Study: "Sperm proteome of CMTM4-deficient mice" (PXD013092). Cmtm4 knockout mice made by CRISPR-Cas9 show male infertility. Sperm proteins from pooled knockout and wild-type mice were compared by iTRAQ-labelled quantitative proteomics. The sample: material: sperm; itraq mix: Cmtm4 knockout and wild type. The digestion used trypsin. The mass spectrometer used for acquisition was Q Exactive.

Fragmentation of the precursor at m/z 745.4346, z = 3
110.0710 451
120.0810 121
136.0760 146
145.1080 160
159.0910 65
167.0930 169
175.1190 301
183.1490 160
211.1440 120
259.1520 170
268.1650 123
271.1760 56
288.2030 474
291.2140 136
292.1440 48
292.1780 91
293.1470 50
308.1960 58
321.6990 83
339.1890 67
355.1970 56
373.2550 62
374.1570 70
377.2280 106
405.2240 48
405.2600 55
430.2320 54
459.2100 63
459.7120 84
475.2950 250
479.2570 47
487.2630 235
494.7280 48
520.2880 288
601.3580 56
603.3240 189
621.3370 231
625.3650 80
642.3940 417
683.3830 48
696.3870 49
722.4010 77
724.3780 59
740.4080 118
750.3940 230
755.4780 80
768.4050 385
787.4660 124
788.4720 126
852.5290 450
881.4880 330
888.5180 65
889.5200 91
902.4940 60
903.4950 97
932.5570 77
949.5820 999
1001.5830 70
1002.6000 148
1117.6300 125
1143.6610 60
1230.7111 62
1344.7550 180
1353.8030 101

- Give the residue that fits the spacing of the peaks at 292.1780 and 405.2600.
  For a gap of 113.0820, the match is leucine or isoleucine (L/I), with residue mass 113.0841.

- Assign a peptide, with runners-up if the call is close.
  (+144.10)-FLDTFLPLGHPPLPGSLLR
Match probability: 99%

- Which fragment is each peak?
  {"110.0710": "Imm-H", "120.0810": "Imm-F", "145.1080": "cleaved tag", "175.1190": "y1", "183.1490": "int LP-CO", "211.1440": "int LP", "268.1650": "int PLG", "271.1760": "y2-NH3", "288.2030": "y2", "292.1780": "b1", "308.1960": "int PPL", "321.6990": "y6++", "355.1970": "int LPGS", "405.2240": "int PLGH", "405.2600": "b2", "475.2950": "y9++", "520.2880": "b3", "603.3240": "b4-H2O", "621.3370": "b4", "625.3650": "y6-NH3", "642.3940": "y6", "740.4080": "b12++", "750.3940": "b5-H2O", "755.4780": "y7", "768.4050": "b5", "852.5290": "y8", "881.4880": "b6", "932.5570": "y9-NH3", "949.5820": "y9", "1143.6610": "y11", "1353.8030": "y13"}